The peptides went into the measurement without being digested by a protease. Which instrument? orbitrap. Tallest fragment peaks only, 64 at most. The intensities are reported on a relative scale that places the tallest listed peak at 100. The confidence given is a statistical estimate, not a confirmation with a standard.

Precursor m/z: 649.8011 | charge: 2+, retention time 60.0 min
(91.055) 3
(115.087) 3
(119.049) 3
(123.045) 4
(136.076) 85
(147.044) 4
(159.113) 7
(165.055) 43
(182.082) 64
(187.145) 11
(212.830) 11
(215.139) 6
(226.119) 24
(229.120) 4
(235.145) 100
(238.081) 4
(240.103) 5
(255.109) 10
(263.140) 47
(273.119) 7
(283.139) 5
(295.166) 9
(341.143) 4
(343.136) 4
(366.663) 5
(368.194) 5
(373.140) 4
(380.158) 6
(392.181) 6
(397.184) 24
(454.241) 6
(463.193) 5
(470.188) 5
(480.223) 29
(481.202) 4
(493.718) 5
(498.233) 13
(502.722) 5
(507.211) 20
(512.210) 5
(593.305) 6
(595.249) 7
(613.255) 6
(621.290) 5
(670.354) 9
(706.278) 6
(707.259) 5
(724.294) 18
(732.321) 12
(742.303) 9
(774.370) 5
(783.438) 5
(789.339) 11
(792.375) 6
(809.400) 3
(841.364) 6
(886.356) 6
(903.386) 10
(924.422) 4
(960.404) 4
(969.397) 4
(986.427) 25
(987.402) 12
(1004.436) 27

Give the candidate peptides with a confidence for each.
1. YVEDPQGNTIY, 0.99

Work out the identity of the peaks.
235.145	a_2
136.076	Imm-Y
182.082	y_1
263.140	b_2
1004.436	b_9
986.427	b_9-H2O
226.119	internal-PQ
397.184	internal-PQGN
507.211	b_4
498.233	internal-PQGNT
732.321	b_6
987.402	b_9-NH3
187.145	internal-TI-CO
789.339	b_7
255.109	internal-GNT-H2O
903.386	b_8
295.166	y_2
273.119	internal-GNT
215.139	internal-TI
886.356	b_8-NH3
392.181	b_3
470.188	internal-EDPQ
774.370	y_7-H2O
283.139	internal-PQG
229.120	internal-VE
341.143	internal-DPQ

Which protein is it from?
Transmembrane emp24 domain-containing protein 3 (TMED3, Q9Y3Q3), residues 68 to 78.

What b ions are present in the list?
b2, b3, b4, b6, b7, b8 and b9.

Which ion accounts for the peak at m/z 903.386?
That's b_8 at m/z 903.386, in other words the first 8 residues (YVEDPQGN), charge 1+.